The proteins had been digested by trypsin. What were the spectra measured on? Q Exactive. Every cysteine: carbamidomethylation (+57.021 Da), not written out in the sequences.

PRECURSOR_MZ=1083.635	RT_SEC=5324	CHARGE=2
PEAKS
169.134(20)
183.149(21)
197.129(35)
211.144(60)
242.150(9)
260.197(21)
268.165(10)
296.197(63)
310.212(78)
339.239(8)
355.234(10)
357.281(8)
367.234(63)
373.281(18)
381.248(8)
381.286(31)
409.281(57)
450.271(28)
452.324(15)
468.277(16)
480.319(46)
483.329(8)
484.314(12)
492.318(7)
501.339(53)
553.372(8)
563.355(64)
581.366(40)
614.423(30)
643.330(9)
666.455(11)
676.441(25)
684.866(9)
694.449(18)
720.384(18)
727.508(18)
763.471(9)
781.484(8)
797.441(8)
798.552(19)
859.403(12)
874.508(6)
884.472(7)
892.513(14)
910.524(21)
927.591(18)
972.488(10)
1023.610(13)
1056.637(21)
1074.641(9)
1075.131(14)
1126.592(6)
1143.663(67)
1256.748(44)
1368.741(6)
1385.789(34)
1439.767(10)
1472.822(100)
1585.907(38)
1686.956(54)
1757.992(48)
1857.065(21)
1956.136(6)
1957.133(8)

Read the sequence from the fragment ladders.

Precursor (2+) at m/z 1083.635: neutral mass 2165.255 Da.

Starting from water plus a proton (19.018), the y series reads from the C-terminus:
y2 260.197: +241.179 = perhaps K + L/I (order unknown)
y3 373.281: +113.084 = L/I
y4 501.339: +128.058 = Q
y5 614.423: +113.084 = L/I
y6 727.508: +113.085 = L/I
y7 798.552: +71.044 = A
y8 927.591: +129.039 = E
y9 1056.637: +129.046 = E
y10 1143.663: +87.026 = S
y11 1256.748: +113.085 = L/I
y12 1385.789: +129.041 = E
y13 1472.822: +87.033 = S
y14 1585.907: +113.085 = L/I
y15 1686.956: +101.049 = T
y16 1757.992: +71.036 = A
y17 1857.065: +99.073 = V
y18 1956.136: +99.071 = V
Gap between the last y ion and the whole peptide (MH+): 210.13 = perhaps L/I + P (order unknown)

The b series goes from the N-terminus, and its starting value is a proton (1.007):
b2 211.144: +210.137 = perhaps L/I + P (order unknown)
b3 310.212: +99.068 = V
b4 409.281: +99.069 = V
b5 480.319: +71.038 = A
b6 581.366: +101.047 = T
b7 694.449: +113.083 = L/I
b8 781.484: +87.035 = S
b9 910.524: +129.040 = E
b10 1023.610: +113.086 = L/I
b 1439.767: +416.157 = an open gap

These singly charged ions give only part of the sequence: <210.137>VVATLSELSEEALLQL<241.179>. Each L may be isoleucine.

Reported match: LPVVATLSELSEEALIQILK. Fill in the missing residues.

210.137: LP, 210.137 by calculation
241.179: LK, 241.179 by calculation
The whole peptide comes to 2165.256 Da, against 2165.255 measured.

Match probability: 0.99
Labelled peaks:
169.134 → PV-28 internal
183.149 → a2
197.129 → PV internal
211.144 → b2
242.150 → IQ internal
260.197 → y2
296.197 → PVV internal
310.212 → b3
355.234 → LIQ internal
367.234 → PVVA internal
373.281 → y3
381.286 → a4
409.281 → b4
452.324 → a5
468.277 → PVVAT internal
480.319 → b5
483.329 → y4-18
484.314 → y4-17
501.339 → y4
553.372 → a6
563.355 → b6-18
581.366 → b6
614.423 → y5
666.455 → a7
676.441 → b7-18
694.449 → b7
727.508 → y6
763.471 → b8-18
781.484 → b8
798.552 → y7
892.513 → b9-18
910.524 → b9
927.591 → y8
1023.610 → b10
1056.637 → y9
1074.641 → p-18^2+
1075.131 → p-17^2+
1143.663 → y10
1256.748 → y11
1385.789 → y12
1439.767 → b14
1472.822 → y13
1585.907 → y14
1686.956 → y15
1757.992 → y16
1857.065 → y17
1956.136 → y18
1957.133 → y18 isotope